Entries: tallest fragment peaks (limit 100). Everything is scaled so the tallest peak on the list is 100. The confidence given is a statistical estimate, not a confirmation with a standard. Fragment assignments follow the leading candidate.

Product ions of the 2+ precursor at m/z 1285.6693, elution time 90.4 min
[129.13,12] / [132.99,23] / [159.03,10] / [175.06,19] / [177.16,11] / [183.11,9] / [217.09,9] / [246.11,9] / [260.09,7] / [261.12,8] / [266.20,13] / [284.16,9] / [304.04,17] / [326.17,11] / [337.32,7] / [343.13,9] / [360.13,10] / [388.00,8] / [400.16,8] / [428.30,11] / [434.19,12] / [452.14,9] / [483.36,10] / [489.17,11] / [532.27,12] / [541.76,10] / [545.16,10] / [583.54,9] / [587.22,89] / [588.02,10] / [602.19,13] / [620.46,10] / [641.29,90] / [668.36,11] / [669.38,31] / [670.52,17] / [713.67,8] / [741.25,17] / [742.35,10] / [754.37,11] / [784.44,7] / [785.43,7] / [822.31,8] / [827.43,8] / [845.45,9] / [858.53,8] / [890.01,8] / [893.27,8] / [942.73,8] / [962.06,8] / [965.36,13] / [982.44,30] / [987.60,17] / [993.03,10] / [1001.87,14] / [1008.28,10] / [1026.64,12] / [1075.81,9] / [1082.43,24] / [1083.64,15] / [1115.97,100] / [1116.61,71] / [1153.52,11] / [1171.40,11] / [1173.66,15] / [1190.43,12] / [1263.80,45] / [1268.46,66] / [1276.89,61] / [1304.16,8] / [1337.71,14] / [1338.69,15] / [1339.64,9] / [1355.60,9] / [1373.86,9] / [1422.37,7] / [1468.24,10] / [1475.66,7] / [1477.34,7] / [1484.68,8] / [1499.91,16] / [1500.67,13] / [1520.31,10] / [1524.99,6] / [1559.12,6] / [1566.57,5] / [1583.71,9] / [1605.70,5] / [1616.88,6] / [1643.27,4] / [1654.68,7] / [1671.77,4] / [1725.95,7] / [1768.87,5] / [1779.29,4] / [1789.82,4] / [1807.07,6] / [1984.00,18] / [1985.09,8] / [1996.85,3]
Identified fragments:
175.06,y1
246.11,y2
360.13,y3
587.22,y5
987.60,y9
1355.60,y13
1616.88,y15
1001.87,y18++
1115.97,y20++
1173.66,y21++
1484.68,b13
1583.71,b14
1654.68,b15
1984.00,b18
343.13,y3-NH3
785.43,y7-H2O
1337.71,y13-H2O
1338.69,y13-NH3
669.38,y13-H2O++
1276.89,prec-H2O++
588.02,y5 isotope
1339.64,y13-NH3 isotope
Shortlist:
* [-17.0265]-QLDQTTQRFNVGLVAITDVQNAR	high
Mods: cyclisation to pyroglutamate on the N-terminus | Precursor mass error: -0.3 ppm | Explained intensity: 33%

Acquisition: Digest: trypsin. The fragmentation method was HCD, and the measurements were made on Orbitrap Fusion. The fragment scans are low resolution (about ±0.5 m/z).